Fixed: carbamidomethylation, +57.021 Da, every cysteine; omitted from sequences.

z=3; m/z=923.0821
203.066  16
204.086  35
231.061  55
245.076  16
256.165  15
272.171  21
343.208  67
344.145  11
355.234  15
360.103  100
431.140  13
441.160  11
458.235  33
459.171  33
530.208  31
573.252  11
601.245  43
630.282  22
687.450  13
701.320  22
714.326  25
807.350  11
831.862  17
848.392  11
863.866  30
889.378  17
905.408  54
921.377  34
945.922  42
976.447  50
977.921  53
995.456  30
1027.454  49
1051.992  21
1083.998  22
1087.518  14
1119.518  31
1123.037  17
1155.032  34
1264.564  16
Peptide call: DDEVAALVIDNGSGM(+15.99)CKAGFAGDDAPR
Confidence in the match: 0.99
Modifications: oxidation on M15
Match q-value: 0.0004
From protein: Beta actin (A4D0I0)
Precursor neutral mass: 2766.224 Da
Order not shown by the fragments: N11-M15, C16-K17, G22-D23, P26-R27
Marked peaks: 203.066 [a2]; 231.061 [b2]; 245.076 [internal-DE]; 256.165 [internal-AAL]; 272.171 [y2]; 343.208 [y3]; 344.145 [internal-DEV]; 355.234 [internal-VAAL]; 360.103 [b3]; 441.160 [b4-18]; 458.235 [y4]; 459.171 [b4]; 530.208 [b5]; 573.252 [a6]; 601.245 [b6]; 630.282 [y6]; 701.320 [y7]; 714.326 [b7]; 831.862 [y17-64^2]; 848.392 [y8]; 863.866 [y17^2]; 889.378 [y18-64^2]; 905.408 [y9]; 921.377 [y18^2]; 945.922 [y19-64^2]; 976.447 [y10]; 977.921 [y19^2]; 995.456 [y20-64^2]; 1027.454 [y20^2]; 1051.992 [y21-64^2]; 1083.998 [y21^2]; 1087.518 [y11-17]; 1119.518 [y22^2]; 1123.037 [y23-64^2]; 1155.032 [y23^2]; 1264.564 [y12]

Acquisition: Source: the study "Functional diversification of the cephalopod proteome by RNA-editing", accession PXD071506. Species in the dataset: Homo sapiens and Doryteuthis pealeii. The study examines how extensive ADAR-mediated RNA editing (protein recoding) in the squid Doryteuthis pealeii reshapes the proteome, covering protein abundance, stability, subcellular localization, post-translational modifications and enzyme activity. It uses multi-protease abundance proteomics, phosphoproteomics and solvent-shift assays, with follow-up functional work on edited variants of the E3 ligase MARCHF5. The sample was digested using trypsin. Mass spectrometer: Orbitrap Exploris 480. Fragmentation method: HCD.